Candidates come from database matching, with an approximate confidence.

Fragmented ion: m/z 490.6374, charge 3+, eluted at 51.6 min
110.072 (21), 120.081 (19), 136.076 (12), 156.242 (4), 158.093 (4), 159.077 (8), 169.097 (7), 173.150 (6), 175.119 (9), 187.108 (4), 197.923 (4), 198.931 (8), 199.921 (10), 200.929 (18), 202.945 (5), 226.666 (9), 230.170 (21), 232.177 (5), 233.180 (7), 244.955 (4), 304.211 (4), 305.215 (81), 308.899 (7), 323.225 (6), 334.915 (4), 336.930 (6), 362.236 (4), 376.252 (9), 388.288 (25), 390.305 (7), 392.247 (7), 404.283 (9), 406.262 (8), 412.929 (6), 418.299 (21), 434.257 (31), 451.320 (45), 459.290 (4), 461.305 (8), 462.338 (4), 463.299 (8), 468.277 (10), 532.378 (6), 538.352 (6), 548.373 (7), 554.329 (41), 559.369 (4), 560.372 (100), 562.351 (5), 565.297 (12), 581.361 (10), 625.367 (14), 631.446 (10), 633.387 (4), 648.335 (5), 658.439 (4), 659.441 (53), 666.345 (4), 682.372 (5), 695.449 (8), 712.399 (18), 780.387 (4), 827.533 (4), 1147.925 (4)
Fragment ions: y1 +K[+304.2071] at 451.32 | y2 +C at 554.33 | y3 +A at 625.37 | y4 +S at 712.40 | b1 +[+304.2071]-L at 418.30 | b3 +AA at 560.37 | b4 +V at 659.44 | b6-18 at 827.53 | a1 at 390.31 | a3 at 532.38 | a4 at 631.45 | tag ion at 305.22
Best hit: [+304.2071]-LAAVVSACK[+304.2071]
Estimated probability: 99%
Other possibilities: none
Modifications: a TMTpro tag on the N-terminus and a TMTpro tag on K9
Elemental formula: C53[13C]14H118N12[15N]4O17S
Mass error: -2.0 ppm
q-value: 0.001
From protein: DNA-dependent protein kinase catalytic subunit (PRKDC, P78527)
Species: Homo sapiens
Precursor neutral mass: 1468.890 Da
Order not fixed by the main ion series: none

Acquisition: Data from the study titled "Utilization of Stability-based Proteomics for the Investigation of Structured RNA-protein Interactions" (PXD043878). The sample comes from Homo sapiens. Sample details: strain: LNCaP; material: nuclear lysate. The sample was digested using trypsin. The spectra come from Orbitrap Exploris 480, and fragmentation was by HCD.